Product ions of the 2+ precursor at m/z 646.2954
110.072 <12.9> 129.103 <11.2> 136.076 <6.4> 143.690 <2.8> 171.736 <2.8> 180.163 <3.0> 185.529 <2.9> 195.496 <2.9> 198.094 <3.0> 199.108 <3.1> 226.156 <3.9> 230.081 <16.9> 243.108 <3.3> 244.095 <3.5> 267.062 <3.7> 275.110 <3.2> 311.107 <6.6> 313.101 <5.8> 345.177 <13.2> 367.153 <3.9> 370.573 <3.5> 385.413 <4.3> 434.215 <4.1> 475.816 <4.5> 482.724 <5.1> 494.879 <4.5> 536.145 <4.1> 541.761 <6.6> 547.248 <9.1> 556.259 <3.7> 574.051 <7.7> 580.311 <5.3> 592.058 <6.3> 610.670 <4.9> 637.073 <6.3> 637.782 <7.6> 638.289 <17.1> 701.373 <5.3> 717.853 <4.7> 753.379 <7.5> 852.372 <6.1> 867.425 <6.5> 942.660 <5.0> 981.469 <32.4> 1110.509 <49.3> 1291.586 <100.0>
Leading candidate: KRMEAHNNEY
P(correct): 0.90
Modified residues: none
Chemical formula: C53H82N18O18S
Share of listed intensity explained: 55%
Backbone bonds with an ion: 4 of 9
Species: Homo sapiens
Stretches of unproven order: K1-H6
Peak labels: 110.072 (immonium H) | 136.076 (immonium Y) | 434.215 (b_7^2) | 482.724 (b_8-NH3^2) | 547.248 (b_9-NH3^2) | 637.782 (precursor-NH3^2) | 753.379 (b_6) | 867.425 (b_7) | 981.469 (b_8) | 1110.509 (b_9) | 1291.586 (precursor)

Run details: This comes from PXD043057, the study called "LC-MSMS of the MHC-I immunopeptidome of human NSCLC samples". organism=Homo sapiens. Experimental condition: material: lung tumor tissue; clinical group: non-small cell lung carcinoma; extract: MHC class I immunoprecipitation (W6/32), eluted peptides. Take into account that no protease digestion was applied to these peptides. Spectra were acquired on orbitrap.